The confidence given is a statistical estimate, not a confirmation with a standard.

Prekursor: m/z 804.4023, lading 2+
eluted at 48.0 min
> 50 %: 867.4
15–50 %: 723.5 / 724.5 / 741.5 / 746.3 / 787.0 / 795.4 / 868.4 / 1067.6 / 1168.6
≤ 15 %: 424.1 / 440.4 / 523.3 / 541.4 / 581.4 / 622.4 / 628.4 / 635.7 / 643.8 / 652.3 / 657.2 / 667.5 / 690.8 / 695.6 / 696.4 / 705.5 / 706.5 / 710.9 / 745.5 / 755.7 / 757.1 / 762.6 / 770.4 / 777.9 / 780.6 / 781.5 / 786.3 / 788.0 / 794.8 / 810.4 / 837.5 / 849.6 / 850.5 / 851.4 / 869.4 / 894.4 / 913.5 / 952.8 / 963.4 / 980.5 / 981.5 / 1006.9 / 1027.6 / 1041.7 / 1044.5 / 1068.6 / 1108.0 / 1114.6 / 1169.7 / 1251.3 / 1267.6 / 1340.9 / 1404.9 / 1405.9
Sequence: GALVVTSIGDNSE(+14.02)M(+15.99)GK, high, 85% / none of these, very low, 15%
Formula: C66H114N18O26S | Precursor error: +1.7 ppm | Intensity explained: 62% | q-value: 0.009 | Order not fixed by the main ion series: G1-V4, E13-M14, G15-K16
Ion assignments:
| m/z | ion |
|---|---|
| 581.4 | y5 |
| 695.6 | y6 |
| 810.4 | y7 |
| 867.4 | y8 |
| 980.5 | y9 |
| 1067.6 | y10 |
| 1168.6 | y11 |
| 1267.6 | y12 |
| 440.4 | b5 |
| 541.4 | b6 |
| 628.4 | b7 |
| 741.5 | b8 |
| 913.5 | b10 |
| 1027.6 | b11 |
| 1114.6 | b12 |
| 1404.9 | b14 |
| 850.5 | y8-NH3 |
| 963.4 | y9-NH3 |
| 523.3 | b6-H2O |
| 723.5 | b8-H2O |
| 780.6 | b9-H2O |
| 795.4 | precursor-H2O++ |
| 724.5 | b8-H2O M+1 |
| 781.5 | b9-H2O M+1 |
| 868.4 | y8 M+1 |
| 981.5 | y9 M+1 |
| 1068.6 | y10 M+1 |
| 1169.7 | y11 M+1 |
| 1405.9 | b14 M+1 |

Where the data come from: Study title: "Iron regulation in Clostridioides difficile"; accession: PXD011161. The sample derives from Clostridioides difficile 050-P50-2011. Digested with trypsin. Instrument and fragmentation method: LTQ Orbitrap Elite, CID. Fragments were measured at unit resolution, so match them within 0.5 m/z.